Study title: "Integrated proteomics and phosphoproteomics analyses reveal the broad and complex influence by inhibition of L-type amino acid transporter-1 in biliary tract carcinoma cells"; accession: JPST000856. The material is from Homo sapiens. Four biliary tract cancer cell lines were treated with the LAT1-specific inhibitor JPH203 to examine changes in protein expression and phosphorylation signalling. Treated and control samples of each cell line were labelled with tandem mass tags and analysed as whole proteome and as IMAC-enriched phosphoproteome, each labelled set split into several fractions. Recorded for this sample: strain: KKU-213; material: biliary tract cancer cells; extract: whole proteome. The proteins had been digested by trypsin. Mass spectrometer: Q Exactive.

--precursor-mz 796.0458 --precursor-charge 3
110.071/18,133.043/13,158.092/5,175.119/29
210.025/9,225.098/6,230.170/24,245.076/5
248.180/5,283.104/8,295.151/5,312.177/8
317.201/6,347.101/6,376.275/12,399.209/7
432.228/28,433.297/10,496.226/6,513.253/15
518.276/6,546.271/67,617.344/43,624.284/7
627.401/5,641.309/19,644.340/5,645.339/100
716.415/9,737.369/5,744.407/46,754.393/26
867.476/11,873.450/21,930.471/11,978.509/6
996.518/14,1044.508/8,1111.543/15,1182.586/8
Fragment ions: {"110.071": "imm H", "133.043": "imm C(cam)", "158.092": "y1-NH3", "175.119": "y1", "225.098": "int. SH", "230.170": "intact tag", "245.076": "int. DE", "295.151": "y2-NH3", "312.177": "y2", "317.201": "b1", "347.101": "int. C(cam)AD", "399.209": "y3", "432.228": "b2", "496.226": "y4-NH3", "513.253": "y4", "518.276": "a3", "546.271": "b3", "617.344": "a4", "624.284": "y5-NH3", "641.309": "y5", "645.339": "b4", "716.415": "a5", "737.369": "y6-NH3", "744.407": "b5", "754.393": "y6", "867.476": "y7", "873.450": "b6", "930.471": "b7", "978.509": "y8-H2O", "996.518": "y8", "1044.508": "b8", "1111.543": "y9", "1182.586": "y10"}
Best hit: (tmt)-SDNVVEGNC(cam)ADELLQNSHR (confident, 99%)
Elemental formula: C93[13C]4H157N30[15N]O37S | Precursor error: -1.1 ppm | Residues the ladder does not order: none